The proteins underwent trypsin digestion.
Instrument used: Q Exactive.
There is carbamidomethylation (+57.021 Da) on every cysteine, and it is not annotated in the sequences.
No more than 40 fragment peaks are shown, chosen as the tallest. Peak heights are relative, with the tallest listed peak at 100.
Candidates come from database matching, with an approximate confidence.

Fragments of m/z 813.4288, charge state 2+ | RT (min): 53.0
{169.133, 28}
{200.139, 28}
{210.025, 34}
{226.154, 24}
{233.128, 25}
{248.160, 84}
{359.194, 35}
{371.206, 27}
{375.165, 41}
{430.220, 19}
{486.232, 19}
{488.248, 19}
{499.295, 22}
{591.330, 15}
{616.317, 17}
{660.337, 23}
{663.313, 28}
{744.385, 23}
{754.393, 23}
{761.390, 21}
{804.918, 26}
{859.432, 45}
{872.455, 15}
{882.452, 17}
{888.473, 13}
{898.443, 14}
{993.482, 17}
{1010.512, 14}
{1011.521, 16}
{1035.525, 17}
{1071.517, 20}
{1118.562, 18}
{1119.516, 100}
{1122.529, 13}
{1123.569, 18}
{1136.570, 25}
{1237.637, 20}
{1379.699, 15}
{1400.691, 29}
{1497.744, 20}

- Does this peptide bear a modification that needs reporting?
  No, none to report.

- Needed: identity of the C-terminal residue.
  K, lysine.

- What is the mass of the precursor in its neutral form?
  That works out to 1624.843 Da: (m/z − 1.00728) × 2.

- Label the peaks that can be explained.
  {"226.154": "b2", "248.160": "y2", "359.194": "y3-H2O", "371.206": "b3-H2O", "375.165": "int(PYN)", "486.232": "b4-NH3", "488.248": "int(PYNL)", "591.330": "y5", "616.317": "b10-H2O++", "754.393": "y6", "804.918": "precursor-NH3++", "872.455": "b7", "882.452": "y7", "993.482": "y8-NH3", "1010.512": "y8", "1011.521": "y8 13C", "1035.525": "b8", "1118.562": "b9-H2O", "1136.570": "b9", "1237.637": "y10", "1400.691": "y11", "1497.744": "y12"}

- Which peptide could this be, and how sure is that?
  KPYNLQQYTLETK (99%)

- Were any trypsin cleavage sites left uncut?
  Count: 0.

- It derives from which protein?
  Complement component C8 beta chain (c8b, A0A1S3R506), residues 863 to 875.

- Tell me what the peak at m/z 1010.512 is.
  At m/z 1010.512 the ion is y8, which denotes the last 8 residues (QQYTLETK), charge 1+.

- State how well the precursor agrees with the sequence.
  Theoretical m/z 813.4303; mass error -1.9 ppm.